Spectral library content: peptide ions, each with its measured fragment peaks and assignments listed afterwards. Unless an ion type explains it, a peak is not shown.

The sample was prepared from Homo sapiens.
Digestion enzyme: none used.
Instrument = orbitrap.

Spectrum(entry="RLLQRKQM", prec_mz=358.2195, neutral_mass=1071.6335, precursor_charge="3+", peaks=[(86.097, 999, "imm L/I"), (104.053, 692, "imm M"), (84.081, 677, "imm K-NH3"), (795.532, 347, "b(6)+"), (84.045, 289, "imm Q-NH3"), (270.194, 281, "b(2)+"), (150.059, 246, "y(1)+"), (101.072, 155, "imm Q"), (112.087, 93, "imm R-NH3"), (383.277, 85, "b(3)+"), (334.222, 82, "b(5)++"), (462.298, 79, "b(7)++"), (261.091, 44, "y(2)-NH3+"), (242.198, 43, "a(2)+"), (260.107, 38, "y(2)-H2O+"), (389.754, 35, "b(6)-NH3++"), (511.339, 34, "b(4)+")])
Certainty: 99%

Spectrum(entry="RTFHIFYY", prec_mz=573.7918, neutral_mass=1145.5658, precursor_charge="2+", peaks=[(542.284, 999, "b(4)+"), (86.097, 854, "imm L/I"), (136.076, 678, "imm Y"), (655.368, 464, "b(5)+"), (120.081, 413, "imm F"), (802.439, 267, "b(6)+"), (627.374, 235, "a(5)+"), (182.082, 225, "y(1)+"), (283.145, 191, "internal FY-CO"), (774.442, 190, "a(6)+"), (345.144, 126, "y(2)+"), (110.072, 99, "imm H"), (514.285, 57, "a(4)+"), (405.225, 57, "b(3)+"), (311.138, 53, "internal FY"), (233.165, 32, "internal IF-CO"), (261.160, 27, "internal IF")])
Certainty: 99%

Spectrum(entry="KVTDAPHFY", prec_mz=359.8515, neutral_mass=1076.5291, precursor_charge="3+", peaks=[(444.246, 999, "b(4)+"), (84.082, 819, "imm K-NH3"), (136.076, 536, "imm Y"), (110.072, 351, "imm H"), (563.262, 336, "y(4)+"), (120.081, 265, "imm F"), (382.189, 213, "internal PHF"), (1077.532, 204, "p+"), (466.208, 193, "y(3)+"), (88.040, 144, "imm D"), (228.171, 107, "b(2)+"), (182.082, 93, "y(1)+"), (426.235, 92, "b(4)-H2O+"), (329.218, 88, "b(3)+"), (101.108, 75, "a(1)+"), (427.220, 74, "b(4)-NH3+"), (416.251, 63, "a(4)+"), (329.152, 62, "y(2)+"), (210.160, 54, "b(2)-H2O+"), (200.176, 53, "a(2)+"), (211.145, 36, "b(2)-NH3+"), (311.210, 35, "b(3)-H2O+"), (545.250, 32, "y(4)-H2O+"), (316.151, 26, "internal VTD")])
Certainty: 99%

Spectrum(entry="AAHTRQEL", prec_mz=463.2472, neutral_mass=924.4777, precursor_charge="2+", peaks=[(783.411, 999, "y(6)+"), (110.072, 869, "imm H"), (646.356, 744, "y(5)+"), (765.400, 627, "y(6)-H2O+"), (925.483, 383, "p+"), (115.087, 258, "a(2)+"), (794.390, 200, "b(7)+"), (86.097, 197, "imm L/I"), (854.440, 177, "y(7)+"), (280.141, 161, "b(3)+"), (143.082, 121, "b(2)+"), (836.438, 116, "y(7)-H2O+"), (545.305, 104, "y(4)+"), (262.130, 100, "b(3)-H2O+"), (132.102, 92, "y(1)+"), (209.104, 80, "internal AH"), (243.134, 51, "y(2)-H2O+"), (102.056, 46, "imm E"), (628.340, 45, "y(5)-H2O+"), (333.178, 37, "b(6)++"), (84.045, 37, "imm E-H2O"), (371.191, 33, "y(3)-H2O+"), (101.072, 31, "imm Q"), (766.387, 31, "y(6)-NH3+"), (239.114, 29, "internal HT"), (537.291, 26, "b(5)+"), (389.190, 23, "b(7)-NH3++")])
Certainty: 99%

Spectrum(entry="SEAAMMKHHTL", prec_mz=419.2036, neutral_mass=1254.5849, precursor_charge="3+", peaks=[(189.087, 999, "a(2)+"), (110.072, 497, "imm H"), (104.053, 428, "imm M"), (217.082, 420, "b(2)+"), (352.199, 222, "y(3)-H2O+"), (115.087, 219, "internal AA-CO"), (1039.521, 214, "y(9)+"), (1021.507, 190, "y(9)-H2O+"), (370.210, 176, "y(3)+"), (879.433, 152, "y(7)-H2O+"), (489.259, 151, "y(4)-H2O+"), (507.271, 151, "y(4)+"), (143.082, 149, "internal AA"), (233.150, 146, "y(2)+"), (766.409, 144, "y(6)+"), (102.055, 139, "imm E"), (274.123, 131, "internal AAM"), (449.224, 124, "y(7)++"), (897.439, 101, "y(7)+"), (635.371, 100, "y(5)+"), (748.392, 85, "y(6)-H2O+"), (484.741, 80, "y(8)++"), (175.091, 67, "internal AM-CO"), (239.114, 61, "internal HT"), (617.346, 61, "y(5)-H2O+"), (475.739, 60, "y(8)-H2O++"), (132.103, 58, "y(1)+"), (260.143, 47, "internal MK"), (288.119, 43, "b(3)+"), (203.085, 43, "internal AM"), (173.092, 41, "internal EA-CO"), (201.087, 39, "internal EA")])
Certainty: 99%